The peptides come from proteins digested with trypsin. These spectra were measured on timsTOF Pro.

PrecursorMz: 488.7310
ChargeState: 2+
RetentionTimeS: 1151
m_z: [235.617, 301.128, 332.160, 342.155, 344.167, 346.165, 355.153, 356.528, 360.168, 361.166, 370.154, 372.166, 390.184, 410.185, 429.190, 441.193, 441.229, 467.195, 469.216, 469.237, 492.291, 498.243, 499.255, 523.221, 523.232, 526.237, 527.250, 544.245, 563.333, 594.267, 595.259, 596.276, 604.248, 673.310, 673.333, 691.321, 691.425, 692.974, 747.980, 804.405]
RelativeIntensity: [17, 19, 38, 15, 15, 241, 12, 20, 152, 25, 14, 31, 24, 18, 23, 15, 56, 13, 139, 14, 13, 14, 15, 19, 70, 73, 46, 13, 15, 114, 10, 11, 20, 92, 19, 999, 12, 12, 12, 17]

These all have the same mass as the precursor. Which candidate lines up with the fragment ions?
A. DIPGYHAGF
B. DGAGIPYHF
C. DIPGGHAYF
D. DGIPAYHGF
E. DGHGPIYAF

D, which is DGIPAYHGF. For the b and y ions, the match counts are 2 for A, 1 for B, 1 for C, 6 for D and 1 for E.

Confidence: 99%
Ion assignments: 691.32 y6, 346.17 y6²⁺, 360.17 y3, 594.27 y5, 523.23 y4, 332.16 internal-PAY, 372.17 internal-AYH, 429.19 internal-AYHG, 301.13 internal-YH, 804.41 y7, 342.16 y3-H2O